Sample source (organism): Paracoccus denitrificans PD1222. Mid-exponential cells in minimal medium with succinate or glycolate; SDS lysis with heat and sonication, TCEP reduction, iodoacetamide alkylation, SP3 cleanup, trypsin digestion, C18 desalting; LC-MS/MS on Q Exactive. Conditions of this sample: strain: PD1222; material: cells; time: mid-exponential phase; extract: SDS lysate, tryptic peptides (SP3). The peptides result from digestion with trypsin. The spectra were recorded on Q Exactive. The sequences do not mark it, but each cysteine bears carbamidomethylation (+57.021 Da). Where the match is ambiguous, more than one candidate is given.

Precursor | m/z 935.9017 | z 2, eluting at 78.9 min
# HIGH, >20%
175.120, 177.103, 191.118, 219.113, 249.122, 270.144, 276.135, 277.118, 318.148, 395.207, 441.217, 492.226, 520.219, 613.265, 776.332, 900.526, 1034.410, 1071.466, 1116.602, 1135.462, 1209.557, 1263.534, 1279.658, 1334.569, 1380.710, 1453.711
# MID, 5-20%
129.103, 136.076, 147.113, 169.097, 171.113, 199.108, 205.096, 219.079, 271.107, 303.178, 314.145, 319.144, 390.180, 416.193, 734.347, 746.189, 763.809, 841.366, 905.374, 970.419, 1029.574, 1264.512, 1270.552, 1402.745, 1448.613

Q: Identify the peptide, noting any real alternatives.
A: AFGFNAQTEEYGDM(ox)FK [confident, 99%]

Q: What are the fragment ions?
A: b3 276.14, y9 1135.46, a2 191.12, b2 219.11, y6 776.33, y3 441.22, y9-CH4SO 1071.47, int FG-CO 177.10, y10 1263.53, y5 613.27, b5-NH3 520.22, y8 1034.41, y11 1334.57, y1 147.11, y12 1448.61, y8-CH4SO 970.42, y7 905.37, imm(Y) 136.08, int NAQ 314.15, y1-H2O 129.10, int GFNA 390.18, int FG 205.10
Looks chimeric with: FELTTYSESGQVLIQR, 2+, precursor 935.98. Ions: y1 175.12, b2 277.12, y2 303.18, y8 900.53, y9 1029.57, y10 1116.60, y12 1380.71